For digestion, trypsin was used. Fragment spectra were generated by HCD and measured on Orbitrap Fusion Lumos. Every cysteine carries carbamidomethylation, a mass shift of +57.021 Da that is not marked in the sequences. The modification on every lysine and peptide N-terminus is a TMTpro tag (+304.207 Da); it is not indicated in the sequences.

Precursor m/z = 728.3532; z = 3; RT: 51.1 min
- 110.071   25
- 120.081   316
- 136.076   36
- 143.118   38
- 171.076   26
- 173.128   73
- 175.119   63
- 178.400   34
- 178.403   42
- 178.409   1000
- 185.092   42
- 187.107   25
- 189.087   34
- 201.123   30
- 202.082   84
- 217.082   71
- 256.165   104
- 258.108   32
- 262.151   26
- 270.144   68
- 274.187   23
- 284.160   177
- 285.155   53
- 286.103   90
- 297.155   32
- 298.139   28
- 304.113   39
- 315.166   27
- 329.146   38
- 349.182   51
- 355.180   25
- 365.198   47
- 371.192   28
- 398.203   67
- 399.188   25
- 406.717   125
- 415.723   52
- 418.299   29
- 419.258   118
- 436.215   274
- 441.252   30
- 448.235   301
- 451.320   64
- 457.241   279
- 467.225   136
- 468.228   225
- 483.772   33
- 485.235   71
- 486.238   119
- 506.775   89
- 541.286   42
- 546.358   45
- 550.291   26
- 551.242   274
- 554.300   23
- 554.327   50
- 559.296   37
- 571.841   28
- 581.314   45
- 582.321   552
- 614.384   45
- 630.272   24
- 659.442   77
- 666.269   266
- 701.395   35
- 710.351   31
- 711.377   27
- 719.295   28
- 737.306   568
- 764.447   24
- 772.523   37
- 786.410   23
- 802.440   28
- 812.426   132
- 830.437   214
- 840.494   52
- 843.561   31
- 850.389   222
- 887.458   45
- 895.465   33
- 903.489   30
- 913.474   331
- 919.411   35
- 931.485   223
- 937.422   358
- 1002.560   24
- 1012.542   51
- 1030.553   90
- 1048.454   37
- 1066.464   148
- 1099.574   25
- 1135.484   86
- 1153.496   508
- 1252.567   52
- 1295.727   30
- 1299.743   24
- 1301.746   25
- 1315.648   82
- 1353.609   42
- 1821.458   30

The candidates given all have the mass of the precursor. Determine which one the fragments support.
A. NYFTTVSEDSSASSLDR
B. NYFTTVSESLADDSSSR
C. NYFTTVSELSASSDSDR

Result: B, NYFTTVSESLADDSSSR. Matched b and y ion counts: 11 for A, 18 for B and 13 for C.

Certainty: 99%
Interpreted peaks: y7 (737.306), b2 (582.321), y11 (1153.496), y9 (937.422), b5-H2O (913.474), imm F (120.081), y5 (551.242), y4 (436.215), y6 (666.269), b5 (931.485), y8 (850.389), b4 (830.437), y10 (1066.464), b4-H2O (812.426), b1 (419.258), b6 (1030.553), SES-H2O internal (286.103), y11-H2O (1135.484), b9-H2O (1315.648), TV-CO internal (173.128), SE internal (217.082), y1 (175.119), y12 (1252.567), y3 (349.182), b6-H2O (1012.542), a2 (554.327), y13 (1353.609), SES internal (304.113), y10-H2O (1048.454), imm Y (136.076), y9-H2O (919.411), a3 (701.395), SE-CO internal (189.087), a5 (903.489), TV internal (201.123), y7-H2O (719.295), a4 (802.440), b3-H2O (711.377), y2 (262.151), VS internal (187.107), b7-H2O (1099.574), a6 (1002.560)